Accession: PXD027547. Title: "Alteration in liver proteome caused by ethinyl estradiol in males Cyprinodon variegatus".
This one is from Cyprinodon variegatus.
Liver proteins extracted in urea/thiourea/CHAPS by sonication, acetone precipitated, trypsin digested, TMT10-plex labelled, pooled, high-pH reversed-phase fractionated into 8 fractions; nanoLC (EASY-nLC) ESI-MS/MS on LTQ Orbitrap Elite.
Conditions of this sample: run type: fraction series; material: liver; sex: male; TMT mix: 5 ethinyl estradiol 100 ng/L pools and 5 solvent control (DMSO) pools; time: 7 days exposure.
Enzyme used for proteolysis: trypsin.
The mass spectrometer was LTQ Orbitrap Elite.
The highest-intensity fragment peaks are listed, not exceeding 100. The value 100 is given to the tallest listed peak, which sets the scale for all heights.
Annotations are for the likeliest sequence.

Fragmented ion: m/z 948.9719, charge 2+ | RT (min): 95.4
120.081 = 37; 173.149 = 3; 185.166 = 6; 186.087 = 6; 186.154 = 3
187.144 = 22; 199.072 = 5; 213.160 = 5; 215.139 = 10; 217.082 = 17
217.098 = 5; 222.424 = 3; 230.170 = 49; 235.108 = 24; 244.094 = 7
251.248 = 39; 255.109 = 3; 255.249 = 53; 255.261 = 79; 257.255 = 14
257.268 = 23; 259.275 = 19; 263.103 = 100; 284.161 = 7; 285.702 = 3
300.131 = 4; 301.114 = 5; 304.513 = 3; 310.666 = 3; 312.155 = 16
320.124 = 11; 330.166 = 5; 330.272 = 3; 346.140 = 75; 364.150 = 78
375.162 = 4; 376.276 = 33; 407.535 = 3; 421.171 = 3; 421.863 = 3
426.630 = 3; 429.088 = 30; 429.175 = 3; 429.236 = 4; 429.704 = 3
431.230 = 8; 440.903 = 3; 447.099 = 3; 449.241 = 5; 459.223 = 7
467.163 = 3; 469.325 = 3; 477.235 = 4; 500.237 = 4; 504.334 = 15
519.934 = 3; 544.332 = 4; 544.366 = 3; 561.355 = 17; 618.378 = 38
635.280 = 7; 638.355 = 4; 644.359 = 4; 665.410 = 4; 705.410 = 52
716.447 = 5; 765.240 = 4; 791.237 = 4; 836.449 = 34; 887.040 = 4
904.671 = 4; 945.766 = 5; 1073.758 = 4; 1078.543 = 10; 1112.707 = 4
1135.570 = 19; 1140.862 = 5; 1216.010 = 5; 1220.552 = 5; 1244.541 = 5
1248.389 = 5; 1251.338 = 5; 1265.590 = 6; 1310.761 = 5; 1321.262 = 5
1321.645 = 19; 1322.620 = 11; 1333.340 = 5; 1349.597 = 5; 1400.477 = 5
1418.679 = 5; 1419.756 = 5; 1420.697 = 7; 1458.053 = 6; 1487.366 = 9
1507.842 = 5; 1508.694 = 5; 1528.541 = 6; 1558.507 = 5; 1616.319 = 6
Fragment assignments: {"immonium F": 120.08, "internal LV-CO": 185.17, "internal GQ": 186.09, "internal TL-CO": 187.14, "internal DT-H2O": 199.07, "internal LV": 213.16, "internal TL": 215.14, "internal DT": 217.08, "cleaved tag": 230.17, "a2+": 235.11, "internal GEG": 244.09, "b2+": 263.10, "internal GGGQ": 300.13, "internal GEGG": 301.11, "internal DTL-H2O": 312.16, "internal DTL": 330.17, "b3-H2O+": 346.14, "b3+": 364.15, "y1+": 376.28, "internal DTLV": 429.24, "a4+": 449.24, "b4-H2O+": 459.22, "b4+": 477.24, "y2+": 504.33, "y3-NH3+": 544.33, "y3+": 561.36, "y4+": 618.38, "y5+": 705.41, "y6+": 836.45, "y9+": 1078.54, "y10+": 1135.57, "y12+": 1321.65, "y13+": 1420.70}
Sequence: FDTLVGEGGGQMSGGQK[+229.1629] (near certain)
Mods: a TMT 6/10/11-plex tag on K17 | Theoretical neutral mass: 1895.9250 Da | Intensity explained: 58% | Neutral mass: 1895.929 Da